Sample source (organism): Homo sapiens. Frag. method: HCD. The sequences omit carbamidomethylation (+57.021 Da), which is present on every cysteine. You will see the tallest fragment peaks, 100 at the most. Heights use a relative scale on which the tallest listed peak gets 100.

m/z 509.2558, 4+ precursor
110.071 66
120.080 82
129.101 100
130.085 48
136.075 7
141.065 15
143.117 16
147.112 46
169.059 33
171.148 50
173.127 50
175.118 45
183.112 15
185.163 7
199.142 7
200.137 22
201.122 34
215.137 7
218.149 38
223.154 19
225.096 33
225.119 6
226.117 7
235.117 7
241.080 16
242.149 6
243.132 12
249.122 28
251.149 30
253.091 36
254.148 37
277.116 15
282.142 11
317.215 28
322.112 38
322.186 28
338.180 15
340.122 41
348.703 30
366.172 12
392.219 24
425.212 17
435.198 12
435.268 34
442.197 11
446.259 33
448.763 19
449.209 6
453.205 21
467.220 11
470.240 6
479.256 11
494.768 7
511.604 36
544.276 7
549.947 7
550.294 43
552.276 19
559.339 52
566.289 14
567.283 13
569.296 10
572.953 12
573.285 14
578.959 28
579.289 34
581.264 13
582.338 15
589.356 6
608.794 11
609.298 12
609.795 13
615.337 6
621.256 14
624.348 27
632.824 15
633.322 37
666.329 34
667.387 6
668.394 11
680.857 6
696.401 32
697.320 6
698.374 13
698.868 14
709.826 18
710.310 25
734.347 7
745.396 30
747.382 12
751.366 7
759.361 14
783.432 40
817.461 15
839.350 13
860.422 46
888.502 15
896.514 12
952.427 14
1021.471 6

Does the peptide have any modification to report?
Modifications to report: none.

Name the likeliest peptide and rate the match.
EGLSDHIQEELSHLEVAK
Confidence: near certain, 99%

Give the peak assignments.
110.071 (imm(H)), 129.101 (y1-H2O), 130.085 (y1-NH3), 147.112 (y1), 169.059 (b2-H2O), 200.137 (y2-H2O), 201.122 (y2-NH3), 218.149 (y2), 282.142 (b3-H2O), 317.215 (y3), 322.112 (int. SDH-H2O), 338.180 (int. LSH), 340.122 (int. SDH), 348.703 (y6^2+), 392.219 (y7^2+), 446.259 (y4), 448.763 (y8^2+), 453.205 (int. LSDH), 467.220 (int. ELSH), 479.256 (int. HLEV), 511.604 (y13^3+), 549.947 (y14^3+), 559.339 (y5), 569.296 (y10-NH3^2+), 578.959 (y15^3+), 579.289 (y15^3+ isotope), 621.256 (b6-H2O), 632.824 (y11-H2O^2+), 633.322 (y11-NH3^2+), 696.401 (y6), 698.374 (y12^2+), 734.347 (b7-H2O), 783.432 (y7), 896.514 (y8)

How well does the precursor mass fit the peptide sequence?
The m/z calculates to 509.2589, so the error is -6.1 ppm.